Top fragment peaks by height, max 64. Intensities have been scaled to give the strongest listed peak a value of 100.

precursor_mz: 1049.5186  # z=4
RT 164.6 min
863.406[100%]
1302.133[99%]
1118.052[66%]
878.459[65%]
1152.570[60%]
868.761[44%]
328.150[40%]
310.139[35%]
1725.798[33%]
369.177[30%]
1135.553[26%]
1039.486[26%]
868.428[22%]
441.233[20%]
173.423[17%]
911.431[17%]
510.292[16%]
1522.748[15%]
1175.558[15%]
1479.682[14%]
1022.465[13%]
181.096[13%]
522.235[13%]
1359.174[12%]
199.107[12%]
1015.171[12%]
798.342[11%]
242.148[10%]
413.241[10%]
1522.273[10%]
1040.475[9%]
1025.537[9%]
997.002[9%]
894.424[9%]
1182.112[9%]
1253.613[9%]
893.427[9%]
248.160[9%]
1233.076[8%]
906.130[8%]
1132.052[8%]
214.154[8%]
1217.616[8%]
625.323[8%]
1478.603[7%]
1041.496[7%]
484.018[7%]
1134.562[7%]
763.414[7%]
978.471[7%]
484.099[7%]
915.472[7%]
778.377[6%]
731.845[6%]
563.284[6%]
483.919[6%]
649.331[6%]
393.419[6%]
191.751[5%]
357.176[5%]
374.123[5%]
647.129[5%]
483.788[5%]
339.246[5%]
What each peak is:
- 248.160: y2 +TK
- 563.284: y4 +WE
- 778.377: y6 +SQ
- 1725.798: y14
- 863.406: y14^2+
- 1118.052: y19^2+
- 1175.558: y20^2+ +D
- 1253.613: y22^2+ +GV
- 1302.133: y23^2+ +P
- 868.428: y23^3+
- 906.130: y24^3+ +L
- 1522.273: y27^2+ +PTE
- 1015.171: y27^3+
- 242.148: b2 +QL
- 649.331: b5 +PYF
- 1039.486: b8 +NFE
- 1152.570: b9 +I
- 893.427: b7-NH3
- 1022.465: b8-NH3
- 1134.562: b9-H2O
- 1135.553: b9-NH3
- 214.154: a2
- 181.096: internal PT-H2O
- 199.107: internal PT
- 310.139: internal PTE-H2O
- 328.150: internal PTE
- 369.177: internal PGVD
- 413.241: internal AILD
- 441.233: internal EIPT
- 510.292: internal PAILD
- 522.235: internal PYFN
- 798.342: internal PYFNFE
- 868.761: y23^3+ 13C
- 894.424: b7-NH3 13C
First choice: QLPYFNFEIPTELPGVDPAILDPRDTYSEVSQWETK (confidence 90%)
Elemental formula: C193H284N44O61 | Calculated monoisotopic mass: 4194.0474 Da | Precursor error: -0.5 ppm | Share of listed intensity explained: 73% | Bonds covered: 13 of 35 | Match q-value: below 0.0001 | Protein: Phosphoenolpyruvate carboxykinase (ATP) (pckA, A0A3E2VHP9) | Observed mass: 4194.045 Da | Stretches of unproven order: Q1-L2, P3-F5, N6-E8, P10-E12, G15-V16, P18-D22, P23-V30, S31-Q32, W33-E34, T35-K36

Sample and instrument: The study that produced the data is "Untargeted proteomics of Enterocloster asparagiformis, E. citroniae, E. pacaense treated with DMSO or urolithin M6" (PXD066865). The sample: material: cell lysate; treatment: vehicle (DMSO); time: 4 h. The peptides result from digestion with trypsin. Acquisition was done on Orbitrap Fusion.